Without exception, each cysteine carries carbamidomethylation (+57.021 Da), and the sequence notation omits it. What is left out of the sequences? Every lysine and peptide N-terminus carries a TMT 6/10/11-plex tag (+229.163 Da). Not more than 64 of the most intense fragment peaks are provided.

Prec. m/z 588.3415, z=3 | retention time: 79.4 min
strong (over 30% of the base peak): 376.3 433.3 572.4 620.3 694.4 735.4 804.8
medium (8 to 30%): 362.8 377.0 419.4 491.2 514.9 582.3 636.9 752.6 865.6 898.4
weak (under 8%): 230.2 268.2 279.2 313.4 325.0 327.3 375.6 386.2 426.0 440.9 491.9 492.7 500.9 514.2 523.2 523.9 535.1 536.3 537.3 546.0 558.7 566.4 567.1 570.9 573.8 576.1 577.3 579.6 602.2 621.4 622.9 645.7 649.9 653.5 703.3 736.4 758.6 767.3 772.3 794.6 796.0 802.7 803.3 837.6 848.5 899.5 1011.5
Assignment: RGPLVIYN[Deamidated]EDK, probability 99%
Modifications: deamidation on N8; Elemental formula: C74[13C]8H133N17[15N]2O23; Calculated mass: 1762.0031 Da; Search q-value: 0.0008; Taxon: Paratrimastix pyriformis; Neutral mass: 1762.003 Da; Stretches of unproven order: G2-L4
Assigned peaks: 572.4 (b8^2+); 735.4 (y4); 620.3 (y3); 694.4 (b10^2+); 376.3 (y1); 433.3 (b6^2+); 514.9 (b7^2+); 898.4 (y5); 636.9 (b9^2+); 491.2 (y2); 377.0 (b5^2+); 752.6 (b5); 582.3 (prec-H2O^3+); 865.6 (b6); 736.4 (y4 M+1); 899.5 (y5 M+1); 1011.5 (y6); 621.4 (y3 M+1); 653.5 (b4); 386.2 (b1)

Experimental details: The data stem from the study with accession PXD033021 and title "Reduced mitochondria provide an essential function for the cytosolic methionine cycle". Biological source: Paratrimastix pyriformis. Conditions of this sample: material: cells; tmt channels: differential centrifugation subcellular fractions (LOPIT). Proteins were subjected to digestion with trypsin. Instrument: Orbitrap Fusion, CID. The fragment scans are low resolution (about ±0.5 m/z).